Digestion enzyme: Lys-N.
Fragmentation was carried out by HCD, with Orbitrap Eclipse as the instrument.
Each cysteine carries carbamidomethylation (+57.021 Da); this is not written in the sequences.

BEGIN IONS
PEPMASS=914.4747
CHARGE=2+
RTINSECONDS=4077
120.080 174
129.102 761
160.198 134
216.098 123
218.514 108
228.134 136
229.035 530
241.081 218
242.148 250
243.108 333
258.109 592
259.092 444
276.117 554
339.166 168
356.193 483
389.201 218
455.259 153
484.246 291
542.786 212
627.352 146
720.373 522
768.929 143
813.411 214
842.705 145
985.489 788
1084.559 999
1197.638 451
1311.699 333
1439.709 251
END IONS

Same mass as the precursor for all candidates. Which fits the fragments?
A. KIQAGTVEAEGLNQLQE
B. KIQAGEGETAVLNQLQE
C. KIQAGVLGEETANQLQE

Answer: B
Number of matched b and y ions: 7 for A, 10 for B and 5 for C.

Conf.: high, 99%
Explained peaks:
1084.56  b11
985.49  b10
258.11  y2-H2O
276.12  y2
720.37  b14 2+
356.19  LNQ internal
1197.64  b12
259.09  y2-NH3
243.11  NQ internal
1311.70  b13
484.25  b10-H2O 2+
242.15  IQ internal
389.20  y3
813.41  b8
542.79  b11 2+
455.26  VLNQ internal
627.35  b6
228.13  LN internal